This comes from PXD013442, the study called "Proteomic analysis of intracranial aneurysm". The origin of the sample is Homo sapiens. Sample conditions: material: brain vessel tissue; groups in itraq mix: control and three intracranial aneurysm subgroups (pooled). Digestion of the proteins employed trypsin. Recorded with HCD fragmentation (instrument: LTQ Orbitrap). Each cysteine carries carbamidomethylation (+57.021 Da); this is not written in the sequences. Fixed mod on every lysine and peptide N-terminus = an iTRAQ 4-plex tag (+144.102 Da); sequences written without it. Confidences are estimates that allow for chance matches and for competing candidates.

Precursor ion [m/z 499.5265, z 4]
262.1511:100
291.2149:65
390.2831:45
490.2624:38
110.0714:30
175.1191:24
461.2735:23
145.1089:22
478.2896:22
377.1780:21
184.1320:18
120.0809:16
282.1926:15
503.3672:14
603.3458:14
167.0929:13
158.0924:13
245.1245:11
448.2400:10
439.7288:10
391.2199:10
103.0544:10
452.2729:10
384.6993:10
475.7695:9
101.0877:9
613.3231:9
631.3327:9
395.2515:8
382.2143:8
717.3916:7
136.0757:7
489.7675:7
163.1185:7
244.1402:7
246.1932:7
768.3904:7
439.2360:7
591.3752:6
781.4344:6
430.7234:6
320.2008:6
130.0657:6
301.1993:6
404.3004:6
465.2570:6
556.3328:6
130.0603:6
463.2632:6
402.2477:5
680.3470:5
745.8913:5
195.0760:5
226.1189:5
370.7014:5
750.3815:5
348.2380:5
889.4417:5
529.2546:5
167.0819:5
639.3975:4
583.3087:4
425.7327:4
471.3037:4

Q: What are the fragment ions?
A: 291.21 (y1), 390.28 (y2), 110.07 (imm. H), 145.11 (whole tag), 503.37 (y3), 384.70 (b6^2), 613.32 (b5-H2O), 631.33 (b5), 717.39 (y11-H2O^2), 489.77 (b8^2), 768.39 (b6), 301.20 (b2), 750.38 (b6-H2O)

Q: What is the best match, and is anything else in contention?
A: GVGWSHPLPQCEIVK (99%)